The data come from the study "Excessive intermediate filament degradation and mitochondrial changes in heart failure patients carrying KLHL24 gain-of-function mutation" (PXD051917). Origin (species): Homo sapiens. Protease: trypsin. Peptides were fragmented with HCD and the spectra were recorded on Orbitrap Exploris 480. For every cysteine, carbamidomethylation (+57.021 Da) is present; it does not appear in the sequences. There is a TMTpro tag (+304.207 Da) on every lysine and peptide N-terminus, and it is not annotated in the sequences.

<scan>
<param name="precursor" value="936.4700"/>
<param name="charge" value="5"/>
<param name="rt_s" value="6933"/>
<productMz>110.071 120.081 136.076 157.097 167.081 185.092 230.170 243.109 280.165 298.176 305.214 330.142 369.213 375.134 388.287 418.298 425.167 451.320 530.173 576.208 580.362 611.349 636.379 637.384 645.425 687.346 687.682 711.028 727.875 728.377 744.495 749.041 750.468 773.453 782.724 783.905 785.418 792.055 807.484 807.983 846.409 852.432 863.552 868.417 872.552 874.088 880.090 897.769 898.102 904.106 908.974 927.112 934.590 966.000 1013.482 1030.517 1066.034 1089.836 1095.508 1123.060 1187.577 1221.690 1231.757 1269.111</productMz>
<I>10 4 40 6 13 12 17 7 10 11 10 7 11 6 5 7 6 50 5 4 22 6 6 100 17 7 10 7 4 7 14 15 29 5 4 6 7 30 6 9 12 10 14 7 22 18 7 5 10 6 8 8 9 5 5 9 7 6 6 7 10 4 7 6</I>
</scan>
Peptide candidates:
#1 LGGLVQPHDGQCHLNEANEYTASNQMDYPSLALLGEK (prob. 99%)
Monoisotopic mass: 4677.3089 Da
Share of listed intensity explained: 80%
Bond coverage: 24 of 36
Neutral mass: 4677.314 Da
Marked peaks:
y1: 451.32
y2: 580.36
y3: 637.38
y4: 750.47
y5: 863.55
y6: 934.59
y9: 1231.76
b1: 418.30
b4: 645.43
b5: 744.50
b6: 872.55
b9: 1221.69
b9 2+: 611.35
b12 2+: 783.91
b13 2+: 852.43
b14 2+: 908.97
b15 2+: 966.00
b16 2+: 1030.52
b16 3+: 687.35
b17 2+: 1066.03
b17 3+: 711.03
b18 2+: 1123.06
b18 3+: 749.04
b19 2+: 1187.58
b19 3+: 792.06
b20 2+: 1269.11
b20 3+: 846.41
b21 3+: 880.09
b25 3+: 1013.48
b27 3+: 1095.51
internal PS-CO: 157.10
internal PS-H2O: 167.08
internal PS: 185.09
internal NQ: 243.11
internal PSL-H2O: 280.17
internal PSL: 298.18
internal SNQ: 330.14
internal PSLA: 369.21
internal QMD: 375.13
imm. H: 110.07
imm. Y: 136.08
intact tag: 305.21
b16 3+ M+1: 687.68